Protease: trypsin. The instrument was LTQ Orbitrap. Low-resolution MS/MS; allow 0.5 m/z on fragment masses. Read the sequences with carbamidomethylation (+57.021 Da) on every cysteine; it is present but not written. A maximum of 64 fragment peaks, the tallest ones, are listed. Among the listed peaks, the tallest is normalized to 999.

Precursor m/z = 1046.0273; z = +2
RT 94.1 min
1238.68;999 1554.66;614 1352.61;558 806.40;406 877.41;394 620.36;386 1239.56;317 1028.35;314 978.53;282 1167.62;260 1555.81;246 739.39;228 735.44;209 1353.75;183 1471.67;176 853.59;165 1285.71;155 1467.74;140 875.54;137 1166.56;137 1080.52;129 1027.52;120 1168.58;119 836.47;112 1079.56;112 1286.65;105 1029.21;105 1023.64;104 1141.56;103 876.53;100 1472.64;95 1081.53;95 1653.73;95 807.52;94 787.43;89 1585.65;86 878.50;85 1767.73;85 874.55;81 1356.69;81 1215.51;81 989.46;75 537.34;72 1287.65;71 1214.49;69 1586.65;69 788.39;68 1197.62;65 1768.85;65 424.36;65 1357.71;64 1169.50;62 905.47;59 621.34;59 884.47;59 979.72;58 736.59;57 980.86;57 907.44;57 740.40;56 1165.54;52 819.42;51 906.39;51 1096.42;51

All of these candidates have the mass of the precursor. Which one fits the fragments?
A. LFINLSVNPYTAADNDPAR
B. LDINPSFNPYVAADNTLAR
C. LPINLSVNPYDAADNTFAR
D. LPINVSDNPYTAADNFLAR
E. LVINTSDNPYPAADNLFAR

It is D, LPINVSDNPYTAADNFLAR. Matched b and y ions per candidate: 2 for A, 3 for B, 6 for C, 22 for D and 10 for E.

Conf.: 0.99
Annotation: {"537.34": "b5", "620.36": "y5", "621.34": "y5 iso1", "735.44": "y6", "736.59": "y6 iso1", "739.39": "b7", "740.40": "b7 iso1", "806.40": "y7", "807.52": "y7 iso1", "836.47": "b8-NH3", "853.59": "b8", "875.54": "y16-H2O²⁺", "877.41": "y8", "878.50": "y8 iso1", "884.47": "y16²⁺", "978.53": "y9", "979.72": "y9 iso1", "989.46": "y18²⁺", "1096.42": "b10-NH3", "1141.56": "y10", "1197.62": "b11-NH3", "1214.49": "b11", "1238.68": "y11", "1239.56": "y11 iso1", "1285.71": "b12", "1286.65": "b12 iso1", "1352.61": "y12", "1353.75": "y12 iso1", "1356.69": "b13", "1357.71": "b13 iso1", "1467.74": "y13", "1471.67": "b14", "1472.64": "b14 iso1", "1554.66": "y14", "1555.81": "y14 iso1", "1585.65": "b15", "1586.65": "b15 iso1", "1653.73": "y15", "1767.73": "y16", "1768.85": "y16 iso1"}